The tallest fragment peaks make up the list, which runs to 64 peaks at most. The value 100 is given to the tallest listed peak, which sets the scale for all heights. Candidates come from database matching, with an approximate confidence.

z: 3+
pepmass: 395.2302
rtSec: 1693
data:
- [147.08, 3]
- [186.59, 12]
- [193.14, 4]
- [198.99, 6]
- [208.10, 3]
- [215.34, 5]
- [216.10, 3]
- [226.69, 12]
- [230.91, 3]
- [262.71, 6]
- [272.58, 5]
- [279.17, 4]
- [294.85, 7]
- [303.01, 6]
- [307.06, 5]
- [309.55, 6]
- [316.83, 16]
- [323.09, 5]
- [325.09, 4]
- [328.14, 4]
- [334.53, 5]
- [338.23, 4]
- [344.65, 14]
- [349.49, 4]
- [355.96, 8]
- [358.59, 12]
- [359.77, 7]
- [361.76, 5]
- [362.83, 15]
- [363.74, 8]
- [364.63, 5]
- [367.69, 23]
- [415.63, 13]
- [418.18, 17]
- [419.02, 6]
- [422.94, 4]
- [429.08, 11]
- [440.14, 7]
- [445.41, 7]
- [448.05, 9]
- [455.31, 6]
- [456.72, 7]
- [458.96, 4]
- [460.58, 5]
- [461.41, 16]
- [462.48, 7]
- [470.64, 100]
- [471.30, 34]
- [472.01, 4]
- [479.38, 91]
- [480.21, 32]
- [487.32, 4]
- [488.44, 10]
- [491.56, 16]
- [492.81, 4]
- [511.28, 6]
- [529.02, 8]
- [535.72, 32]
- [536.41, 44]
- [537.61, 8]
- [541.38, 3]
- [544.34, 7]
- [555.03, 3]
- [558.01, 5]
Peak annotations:
m/z 147.08: y1 +K
m/z 429.08: y3 +PK[Carbamidomethyl]
m/z 544.34: y4 +D
m/z 415.63: y7^2 +EGV
m/z 479.38: y8^2 +Q
m/z 535.72: y9^2 +L
m/z 541.38: b5
Candidate: ILQEGVDPK[Carbamidomethyl]K
Chance of being right: 25%
Next best: ILQEGVD[Carbamidomethyl]PKK 25%; ILQE[Carbamidomethyl]GVDPKK 10%

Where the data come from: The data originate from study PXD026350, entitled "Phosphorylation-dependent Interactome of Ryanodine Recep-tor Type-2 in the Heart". Organism(s): Mus musculus. Ventricular lysates immunoprecipitated (anti-RyR2, IgG or beads only) on Protein G agarose, SDS-PAGE, lanes cut into 10 slices, in-gel digestion; nanoLC-MS/MS on LTQ Orbitrap Discovery; MaxQuant LFQ and Proteome Discoverer PSM counts. Conditions of this sample: material: heart ventricle lysate. The peptides result from digestion with trypsin. MS/MS on LTQ Orbitrap Discovery, fragmentation by CID. MS2 resolution: low (0.5 m/z tolerance).